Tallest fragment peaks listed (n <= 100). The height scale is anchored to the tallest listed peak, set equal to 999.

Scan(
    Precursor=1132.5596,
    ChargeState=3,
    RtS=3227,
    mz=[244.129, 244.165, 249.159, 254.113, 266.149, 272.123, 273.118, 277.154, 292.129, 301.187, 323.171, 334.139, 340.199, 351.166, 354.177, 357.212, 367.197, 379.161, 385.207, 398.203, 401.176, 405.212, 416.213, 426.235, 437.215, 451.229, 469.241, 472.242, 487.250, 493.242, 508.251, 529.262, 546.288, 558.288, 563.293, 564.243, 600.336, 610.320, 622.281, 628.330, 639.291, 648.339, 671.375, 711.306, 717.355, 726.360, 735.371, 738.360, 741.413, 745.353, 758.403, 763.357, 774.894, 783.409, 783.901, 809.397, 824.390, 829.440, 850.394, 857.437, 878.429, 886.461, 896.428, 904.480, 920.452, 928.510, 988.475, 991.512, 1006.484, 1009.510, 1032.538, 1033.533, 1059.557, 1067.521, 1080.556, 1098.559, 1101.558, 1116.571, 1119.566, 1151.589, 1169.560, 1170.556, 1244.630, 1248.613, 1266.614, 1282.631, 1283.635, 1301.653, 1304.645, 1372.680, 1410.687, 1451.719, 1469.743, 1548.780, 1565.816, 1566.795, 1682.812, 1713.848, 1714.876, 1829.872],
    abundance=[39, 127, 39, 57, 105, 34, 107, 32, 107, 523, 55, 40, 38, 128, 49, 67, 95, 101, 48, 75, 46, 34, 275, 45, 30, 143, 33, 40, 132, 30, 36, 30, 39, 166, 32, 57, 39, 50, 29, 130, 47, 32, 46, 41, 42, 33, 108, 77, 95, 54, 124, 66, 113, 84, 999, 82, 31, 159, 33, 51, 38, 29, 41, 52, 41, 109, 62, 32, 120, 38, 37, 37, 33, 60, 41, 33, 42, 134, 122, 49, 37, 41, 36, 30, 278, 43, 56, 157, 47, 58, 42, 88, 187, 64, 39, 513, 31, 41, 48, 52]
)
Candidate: SGAYPSSISGVIYQSGQFPPAGQGMVASIAAN(+0.98)GPK
Posterior probability: 0.99
Modified residues: deamidation on N32
Elemental formula: C150H231N39O49S
Theoretical neutral mass: 3394.6504 Da
Precursor error: +1.9 ppm
Intensity explained: 74%
Backbone bonds with an ion: 24 of 34
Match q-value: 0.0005
Protein: SH3 domain protein (sleB_3, C7G5R8)
Protein positions: 397-431
Protein's organism: Roseburia intestinalis
Precursor neutral mass: 3394.657 Da
Order not fixed by the main ion series: S1-Y4, P5-I8, G10-V11, S15-Q17, P34-K35
Ion assignments: y5^2+ 244.129; y2 244.165; int(IY-CO) 249.159; int(PSS-H2O) 254.113; int(PPA) 266.149; int(PSS) 272.123; int(QSG) 273.118; int(IY) 277.154; int(YQ) 292.129; y3 301.187; int(PPAG) 323.171; a4 351.166; int(PAGQ) 354.177; int(ISGV) 357.212; b4 379.161; int(PSSI) 385.207; y4-H2O 398.203; int(QSGQ) 401.176; int(IYQ) 405.212; y4 416.213; int(PPAGQ) 451.229; int(PSSIS) 472.242; y5 487.250; int(PPAGQG) 508.251; int(PSSISG) 529.262; y6 558.288; y7 671.375; y16^2+ 735.371; b8-H2O 745.353; y8 758.403; b8 763.357; y17-H2O^2+ 774.894; y17^2+ 783.901; y9 829.440; b9 850.394; y18^2+ 857.437; y10 928.510; b11-H2O 988.475; b11 1006.484; y11 1059.557; y12-H2O 1098.559; b12-H2O 1101.558; y12 1116.571; b12 1119.566; y13 1244.630; b13 1282.631; y14-H2O 1283.635; y14 1301.653; y15 1372.680; b14 1410.687; y16-H2O 1451.719; y16 1469.743; y17-H2O 1548.780; y17 1566.795; b17 1682.812; y18 1713.848; b18 1829.872

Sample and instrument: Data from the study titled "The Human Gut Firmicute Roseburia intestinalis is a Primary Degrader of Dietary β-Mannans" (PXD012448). The sample comes from Roseburia intestinalis L1-82. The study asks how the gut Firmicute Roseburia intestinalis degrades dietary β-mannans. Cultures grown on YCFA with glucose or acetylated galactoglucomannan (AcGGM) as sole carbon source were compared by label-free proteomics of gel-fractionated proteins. Digestion was done with trypsin. Instrument: Q Exactive (fragmentation by HCD).